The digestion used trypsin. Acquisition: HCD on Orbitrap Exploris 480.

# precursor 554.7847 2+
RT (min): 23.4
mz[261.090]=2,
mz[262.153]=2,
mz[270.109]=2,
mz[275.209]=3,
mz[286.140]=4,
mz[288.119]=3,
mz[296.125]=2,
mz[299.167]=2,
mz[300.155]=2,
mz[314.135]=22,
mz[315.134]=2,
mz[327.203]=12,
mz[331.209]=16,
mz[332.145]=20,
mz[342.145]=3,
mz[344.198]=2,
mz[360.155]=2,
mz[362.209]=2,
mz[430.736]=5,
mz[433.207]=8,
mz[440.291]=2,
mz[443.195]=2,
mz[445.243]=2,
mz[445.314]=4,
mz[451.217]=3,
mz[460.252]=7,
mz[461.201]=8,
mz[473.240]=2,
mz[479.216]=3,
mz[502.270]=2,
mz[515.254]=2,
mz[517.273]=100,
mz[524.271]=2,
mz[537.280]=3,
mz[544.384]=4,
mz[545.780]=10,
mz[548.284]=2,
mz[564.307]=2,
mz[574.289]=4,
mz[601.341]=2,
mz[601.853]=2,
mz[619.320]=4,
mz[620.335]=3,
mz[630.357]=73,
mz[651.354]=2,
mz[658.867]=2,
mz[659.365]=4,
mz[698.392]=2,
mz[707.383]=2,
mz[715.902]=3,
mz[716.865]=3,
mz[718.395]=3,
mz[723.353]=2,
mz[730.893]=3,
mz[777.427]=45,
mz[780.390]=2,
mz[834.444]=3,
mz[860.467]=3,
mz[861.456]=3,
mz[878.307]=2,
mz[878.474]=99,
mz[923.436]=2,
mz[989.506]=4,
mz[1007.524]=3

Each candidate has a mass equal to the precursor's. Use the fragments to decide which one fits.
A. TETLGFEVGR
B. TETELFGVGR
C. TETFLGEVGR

It is C, TETFLGEVGR. b and y ions with a match: 6 for A, 5 for B and 9 for C.

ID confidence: 0.99
Peaks accounted for: GEV internal at 286.14; LGE internal at 300.16; b3-H2O at 314.14; y3 at 331.21; b3 at 332.15; TFL-H2O internal at 344.20; TFL internal at 362.21; y8-H2O++ at 430.74; a4 at 451.22; y4 at 460.25; b4-H2O at 461.20; b4 at 479.22; y5 at 517.27; precursor-H2O++ at 545.78; b5-H2O at 574.29; y6 at 630.36; y7 at 777.43; y8-H2O at 860.47; y8 at 878.47; y9-H2O at 989.51; y9 at 1007.52